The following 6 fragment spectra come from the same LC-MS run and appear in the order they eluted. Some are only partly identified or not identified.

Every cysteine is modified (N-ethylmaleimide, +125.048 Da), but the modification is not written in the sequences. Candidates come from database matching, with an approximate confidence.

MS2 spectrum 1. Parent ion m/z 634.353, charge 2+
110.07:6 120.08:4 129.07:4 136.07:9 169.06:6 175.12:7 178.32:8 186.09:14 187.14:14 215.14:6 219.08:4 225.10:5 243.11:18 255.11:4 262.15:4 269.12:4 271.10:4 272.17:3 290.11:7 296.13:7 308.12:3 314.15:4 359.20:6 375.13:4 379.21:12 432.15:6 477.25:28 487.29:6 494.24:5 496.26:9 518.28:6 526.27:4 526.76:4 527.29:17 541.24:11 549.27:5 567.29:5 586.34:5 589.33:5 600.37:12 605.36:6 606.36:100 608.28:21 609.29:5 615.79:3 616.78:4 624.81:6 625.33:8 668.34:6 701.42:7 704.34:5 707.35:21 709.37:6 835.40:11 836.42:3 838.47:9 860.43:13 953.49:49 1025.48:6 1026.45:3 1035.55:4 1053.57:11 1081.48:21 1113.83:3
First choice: TISQHTPGVSLK
Estimated confidence: 90%
Theoretical neutral mass: 1266.6932 Da
Fragment matches: 110.07: immonium H, 187.14: a2, 215.14: b2, 518.28: y10-H2O(2+), 527.29: y10(2+), 549.27: b5-H2O, 567.29: b5, 600.37: y6, 668.34: b6, 701.42: y7, 838.47: y8, 1035.55: y10-H2O, 1053.57: y10

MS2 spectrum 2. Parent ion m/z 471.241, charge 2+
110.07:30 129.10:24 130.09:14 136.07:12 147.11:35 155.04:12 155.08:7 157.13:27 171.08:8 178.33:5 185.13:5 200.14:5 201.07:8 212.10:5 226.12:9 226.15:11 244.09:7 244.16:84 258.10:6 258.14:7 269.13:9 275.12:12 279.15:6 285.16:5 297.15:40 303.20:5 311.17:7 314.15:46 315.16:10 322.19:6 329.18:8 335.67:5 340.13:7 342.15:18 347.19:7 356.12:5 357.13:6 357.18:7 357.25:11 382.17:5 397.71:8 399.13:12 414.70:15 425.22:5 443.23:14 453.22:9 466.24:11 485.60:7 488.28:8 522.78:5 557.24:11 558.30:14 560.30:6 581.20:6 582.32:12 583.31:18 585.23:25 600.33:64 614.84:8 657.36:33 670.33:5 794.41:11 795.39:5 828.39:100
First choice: LCQDIPK
Estimated confidence: 98%
Theoretical neutral mass: 940.4688 Da
Fragment matches: 129.10: y1-H2O, 130.09: y1-NH3, 147.11: y1, 226.15: y2-H2O, 244.09: int QD, 244.16: y2, 314.15: a2, 342.15: b2, 357.18: int QDI, 357.25: y3, 414.70: y6(2+), 557.24: a4, 582.32: y5-H2O, 583.31: y5-NH3, 585.23: b4, 600.33: y5, 828.39: y6

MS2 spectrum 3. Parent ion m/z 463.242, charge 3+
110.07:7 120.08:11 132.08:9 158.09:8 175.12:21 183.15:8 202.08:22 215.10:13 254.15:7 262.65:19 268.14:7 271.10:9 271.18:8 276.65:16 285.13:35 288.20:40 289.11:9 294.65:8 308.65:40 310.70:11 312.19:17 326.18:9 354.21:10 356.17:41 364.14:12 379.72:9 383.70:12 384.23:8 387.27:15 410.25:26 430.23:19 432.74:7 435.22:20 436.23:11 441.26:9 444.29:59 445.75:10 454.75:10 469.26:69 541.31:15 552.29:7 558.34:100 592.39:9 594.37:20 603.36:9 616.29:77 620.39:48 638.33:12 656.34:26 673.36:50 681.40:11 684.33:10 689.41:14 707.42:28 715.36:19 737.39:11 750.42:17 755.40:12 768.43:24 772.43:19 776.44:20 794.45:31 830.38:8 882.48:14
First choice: FHAIM[Oxidation]VDNGVLR
Estimated confidence: 99%
Theoretical neutral mass: 1386.7078 Da
Fragment matches: 110.07: immonium H, 120.08: immonium F, 158.09: y1-NH3, 175.12: y1, 215.10: int VD, 271.18: y2-NH3, 285.13: b2, 288.20: y2, 308.65: b5(2+), 356.17: b3, 387.27: y3, 441.26: a4, 444.29: y4, 469.26: b4, 541.31: y5-NH3, 552.29: y10(2+), 558.34: y5, 616.29: b5, 656.34: y6-NH3, 673.36: y6, 715.36: b6, 755.40: y7-NH3, 772.43: y7, 830.38: b7

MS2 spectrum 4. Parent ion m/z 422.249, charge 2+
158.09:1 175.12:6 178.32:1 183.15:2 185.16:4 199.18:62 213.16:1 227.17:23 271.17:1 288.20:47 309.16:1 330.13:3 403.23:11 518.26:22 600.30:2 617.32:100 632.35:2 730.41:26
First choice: LLVDDLR
Estimated confidence: 85%
Close rivals: ILVDDLR 5%; LIVDDLR 5%
Leucine and isoleucine cannot be told apart here.
Theoretical neutral mass: 842.4862 Da
Fragment matches (top candidate): 158.09: y1-NH3, 175.12: y1, 185.16: int LV-CO, 199.18: a2, 213.16: int LV, 227.17: b2, 271.17: y2-NH3, 288.20: y2, 309.16: y5(2+), 330.13: int VDD, 403.23: y3, 518.26: y4, 600.30: y5-NH3, 617.32: y5, 730.41: y6

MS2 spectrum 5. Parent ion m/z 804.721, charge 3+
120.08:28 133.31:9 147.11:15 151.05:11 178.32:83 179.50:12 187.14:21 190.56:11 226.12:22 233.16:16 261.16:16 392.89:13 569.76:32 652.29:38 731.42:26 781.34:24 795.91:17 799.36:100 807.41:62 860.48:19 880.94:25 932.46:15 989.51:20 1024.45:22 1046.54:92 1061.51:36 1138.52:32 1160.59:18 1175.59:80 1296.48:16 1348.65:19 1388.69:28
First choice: EHAWQFPQGGVEGEESLLEAAK
Estimated confidence: 55%
Close rivals: EHAWQFPQGGVEGEESLIEAAK 35%
Leucine and isoleucine cannot be told apart here.
Fragment matches (top candidate): 120.08: immonium F, 147.11: y1, 226.12: int PQ, 569.76: b10(2+), 652.29: b5, 731.42: y7, 781.34: b6-H2O, 799.36: b6, 807.41: y16(2+), 860.48: y8, 880.94: y17(2+), 989.51: y9, 1024.45: b8, 1046.54: y10, 1138.52: b10, 1175.59: y11, 1388.69: y14

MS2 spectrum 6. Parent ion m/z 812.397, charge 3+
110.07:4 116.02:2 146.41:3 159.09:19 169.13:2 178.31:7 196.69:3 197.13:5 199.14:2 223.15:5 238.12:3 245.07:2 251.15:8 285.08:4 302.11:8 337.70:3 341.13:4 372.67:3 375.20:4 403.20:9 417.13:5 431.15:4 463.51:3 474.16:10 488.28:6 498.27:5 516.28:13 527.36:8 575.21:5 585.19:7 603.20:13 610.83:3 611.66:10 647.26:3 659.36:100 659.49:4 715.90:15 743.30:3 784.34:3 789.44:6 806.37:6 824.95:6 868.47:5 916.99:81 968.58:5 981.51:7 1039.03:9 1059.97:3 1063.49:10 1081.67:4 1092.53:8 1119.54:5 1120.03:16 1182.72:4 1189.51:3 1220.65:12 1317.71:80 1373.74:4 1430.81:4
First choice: GDWDEPSAFLPPSMVVQHGPLR
Estimated confidence: 90%
Theoretical neutral mass: 2434.1740 Da
Fragment matches: 110.07: immonium H, 159.09: immonium W, 245.07: int DE, 302.11: int DW, 341.13: b3-H2O, 403.20: int PSAF, 431.15: int WDE, 474.16: b4, 516.28: int PSAFL, 575.21: a5, 585.19: b5-H2O, 603.20: b5, 610.83: y11(2+), 659.36: y12(2+), 715.90: y13(2+), 789.44: y14(2+), 824.95: y15(2+), 868.47: y16(2+), 916.99: y17(2+), 981.51: y18(2+), 1039.03: y19(2+), 1220.65: y11, 1317.71: y12, 1430.81: y13

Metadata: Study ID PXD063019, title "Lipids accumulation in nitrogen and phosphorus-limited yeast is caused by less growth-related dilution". Species in the dataset: Yarrowia lipolytica and Rhodotorula toruloides. Recorded for this sample: strain: IFO0880; material: cells; method: label-free data-dependent acquisition, Orbitrap Fusion Lumos. Proteins were cut into peptides with trypsin. Peptide fragmentation: HCD.